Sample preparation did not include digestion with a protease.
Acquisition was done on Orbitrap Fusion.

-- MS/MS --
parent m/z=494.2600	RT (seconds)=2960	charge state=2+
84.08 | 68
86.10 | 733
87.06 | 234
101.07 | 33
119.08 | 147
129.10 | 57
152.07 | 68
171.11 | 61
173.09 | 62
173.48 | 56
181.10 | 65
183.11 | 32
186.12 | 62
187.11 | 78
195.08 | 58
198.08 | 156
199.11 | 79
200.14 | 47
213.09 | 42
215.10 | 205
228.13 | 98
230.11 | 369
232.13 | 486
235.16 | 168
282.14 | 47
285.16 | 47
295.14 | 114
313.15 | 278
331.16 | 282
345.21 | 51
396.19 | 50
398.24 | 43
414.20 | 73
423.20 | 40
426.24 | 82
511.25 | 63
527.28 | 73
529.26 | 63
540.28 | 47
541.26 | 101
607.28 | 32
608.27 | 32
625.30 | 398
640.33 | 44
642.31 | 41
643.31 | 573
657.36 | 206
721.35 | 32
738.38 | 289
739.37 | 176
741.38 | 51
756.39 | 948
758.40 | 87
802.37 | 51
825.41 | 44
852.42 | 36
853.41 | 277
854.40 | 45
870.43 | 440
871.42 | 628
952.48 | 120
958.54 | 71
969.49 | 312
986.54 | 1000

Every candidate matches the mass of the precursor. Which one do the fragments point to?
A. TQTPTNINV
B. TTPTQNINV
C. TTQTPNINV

Answer A: TQTPTNINV. How many b and y ions does each candidate match? 10 for A, 6 for B and 8 for C.

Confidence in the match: 99%
Assignments:
756.39: b7
86.10: immonium L/I
643.31: b6
232.13: y2
870.43: b8
625.30: b6-H2O
230.11: b2
738.38: b7-H2O
331.16: b3
313.15: b3-H2O
853.41: b8-NH3
87.06: immonium N
657.36: y6
215.10: y2-NH3
228.13: internal NI
758.40: y7
426.24: internal PTNI
199.11: internal TP
414.20: internal TPTN
181.10: internal TP-H2O
511.25: b5-H2O
529.26: b5
171.11: internal TP-CO
741.38: y7-NH3
345.21: y3
200.14: internal NI-CO
540.28: internal PTNIN
640.33: y6-NH3
213.09: b2-NH3
852.42: b8-H2O
101.07: immonium Q